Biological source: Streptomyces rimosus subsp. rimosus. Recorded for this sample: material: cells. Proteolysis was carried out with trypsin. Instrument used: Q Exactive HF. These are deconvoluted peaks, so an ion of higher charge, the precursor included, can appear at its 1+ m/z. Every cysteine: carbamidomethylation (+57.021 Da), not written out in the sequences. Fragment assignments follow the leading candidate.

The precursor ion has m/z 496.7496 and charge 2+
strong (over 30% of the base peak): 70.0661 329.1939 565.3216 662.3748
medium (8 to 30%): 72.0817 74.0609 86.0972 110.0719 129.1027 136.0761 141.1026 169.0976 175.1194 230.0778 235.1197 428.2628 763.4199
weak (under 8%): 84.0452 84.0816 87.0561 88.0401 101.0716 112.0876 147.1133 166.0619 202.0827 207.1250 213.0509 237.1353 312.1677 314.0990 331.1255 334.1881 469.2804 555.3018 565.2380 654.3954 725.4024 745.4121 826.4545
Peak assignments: 175.1194 [y(1) +R]; 329.1939 [y(3) +PG]; 428.2628 [y(4) +V]; 565.3216 [y(5) +H]; 662.3748 [y(6) +P]; 763.4199 [y(7) +T]; 230.0778 [b(2) +ND]; 331.1255 [b(3) +T]; 565.2380 [b(5) +PH]; 312.1677 [y(3)-NH3]; 745.4121 [y(7)-H2O]; 213.0509 [b(2)-NH3]; 314.0990 [b(3)-NH3]; 87.0561 [a(1)]; 202.0827 [a(2)]; 207.1250 [internal PH-CO]; 235.1197 [internal PH]; 237.1353 [internal HV]; 334.1881 [internal PHV]; 70.0661 [imm. P]; 72.0817 [imm. V]; 74.0609 [imm. T]; 88.0401 [imm. D]; 110.0719 [imm. H]; 112.0876 [imm. R-NH3]
What it could be: {"NDTPHVPGR": 0.99}
Mods: none
Mass error: +1.1 ppm
Explained intensity: 81%
Cleavages seen: 6 of 8
Protein: Phosphoenolpyruvate carboxylase (ppc, A0ABY3Z4W4)
Taxon: Streptomyces rimosus
Observed mass: 991.485 Da
Specificity: one end was not made by the enzyme